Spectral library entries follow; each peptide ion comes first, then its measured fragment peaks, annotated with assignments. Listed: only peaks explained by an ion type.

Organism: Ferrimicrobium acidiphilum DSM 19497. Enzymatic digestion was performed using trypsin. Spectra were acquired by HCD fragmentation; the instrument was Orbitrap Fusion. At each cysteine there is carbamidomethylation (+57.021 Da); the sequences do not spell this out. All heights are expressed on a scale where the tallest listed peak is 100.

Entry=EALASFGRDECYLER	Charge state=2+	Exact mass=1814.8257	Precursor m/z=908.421
mass/charge	Int. (%)	assignment
175.118	29	y1
201.087	17	b2
314.172	11	b3
843.899	32	y14++
869.383	24	y6
899.415	71	precursor-H2O++
899.916	100	precursor-NH3++
947.448	21	b9
1076.495	11	b10
1180.511	16	y9-NH3
1327.568	11	y10-NH3
1399.572	10	b12
1414.602	19	y11-NH3
1512.666	14	b13
1641.714	21	b14
1642.714	26	b14 isotope
//
Confidence: 99%